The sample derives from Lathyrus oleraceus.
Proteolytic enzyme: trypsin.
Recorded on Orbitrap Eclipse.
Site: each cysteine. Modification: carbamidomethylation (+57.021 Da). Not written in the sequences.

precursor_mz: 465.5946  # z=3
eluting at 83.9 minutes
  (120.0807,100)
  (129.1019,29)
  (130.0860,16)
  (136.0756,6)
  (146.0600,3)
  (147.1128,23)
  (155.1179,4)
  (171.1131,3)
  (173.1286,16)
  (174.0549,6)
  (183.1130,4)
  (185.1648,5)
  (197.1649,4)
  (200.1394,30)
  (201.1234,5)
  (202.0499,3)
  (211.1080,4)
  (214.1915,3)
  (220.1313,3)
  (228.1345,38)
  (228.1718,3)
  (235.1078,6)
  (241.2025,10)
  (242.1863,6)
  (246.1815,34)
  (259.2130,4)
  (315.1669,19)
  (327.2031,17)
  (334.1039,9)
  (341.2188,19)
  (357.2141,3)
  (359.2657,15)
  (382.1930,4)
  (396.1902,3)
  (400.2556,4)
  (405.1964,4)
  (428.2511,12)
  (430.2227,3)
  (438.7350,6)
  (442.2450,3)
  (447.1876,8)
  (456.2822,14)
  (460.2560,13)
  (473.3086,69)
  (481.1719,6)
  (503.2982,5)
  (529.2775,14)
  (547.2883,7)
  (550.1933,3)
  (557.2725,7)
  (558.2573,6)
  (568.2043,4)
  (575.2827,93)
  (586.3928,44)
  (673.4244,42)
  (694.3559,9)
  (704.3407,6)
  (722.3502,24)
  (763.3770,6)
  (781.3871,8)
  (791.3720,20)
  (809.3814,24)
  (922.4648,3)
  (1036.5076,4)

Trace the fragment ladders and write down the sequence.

For precursor m/z 465.5946 and charge 3+: neutral mass 1393.762 Da.

y-ion ladder, read starting at the C-terminus, from H2O plus a proton (19.018):
y1 147.1128: +128.0950 = K
y2 246.1815: +99.0687 = V
y3 359.2657: +113.0842 = L/I
y4 473.3086: +114.0429 = N
y5 586.3928: +113.0842 = L/I
y6 673.4244: +87.0316 = S
From: last y ion; to: whole peptide (MH+); difference: 721.34 = a gap (residues unknown)

From a start of one proton (1.007), the b ions read from the N-terminal end:
b2 242.1863: +241.1790 = tentatively K + L/I, order unknown
b? 460.2560: +218.0697 = tentatively A + M(+15.99), or M + S, order unknown
b? 575.2827: +115.0267 = D
b? 722.3502: +147.0675 = F
b? 809.3814: +87.0312 = S
b? 922.4648: +113.0834 = L/I
b? 1036.5076: +114.0428 = N
Delta mass, final b ion to full peptide (MH+ minus water): 340.25 = a gap (residues unknown)

From these steps alone: [gap 241.1790][gap 218.0697]DFSLNLVK. Any L could be I.

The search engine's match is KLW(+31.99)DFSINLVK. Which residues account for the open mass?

Gap 241.1790 -> KL (241.179)
Gap 218.0697 -> W(+31.99) (218.069)
The whole peptide comes to 1393.761 Da, against 1393.762 measured.

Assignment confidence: 90%
Fragment annotation:
imm F 120.08
b4 575.28
y4 473.31
y5 586.39
y6 673.42
internal-IN 228.13
y2 246.18
internal-IN-CO 200.14
y1-H2O 129.10
b5 722.35
b6 809.38
y1 147.11
b6-H2O 791.37
internal-INL 341.22
internal-SIN 315.17
internal-NLV 327.20
internal-SI-CO 173.13
y1-NH3 130.09
y3 359.27
y4-NH3 456.28
b3 460.26
internal-SINL 428.25
a5 694.36
internal-W(+31.99)D 334.10
a6 781.39
internal-LW(+31.99)D 447.19
b4-H2O 557.27
a4 547.29
internal-FS 235.11
b4-NH3 558.26
b2 242.19
b5-H2O 704.34
internal-W(+31.99)DF 481.17
internal-SI 201.12
b6++ 405.20
internal-W(+31.99)DFS 568.20
internal-SI-H2O 183.11
b8 1036.51
b7 922.46
b6-H2O++ 396.19
y2-H2O 228.17
a2 214.19
b3-H2O 442.25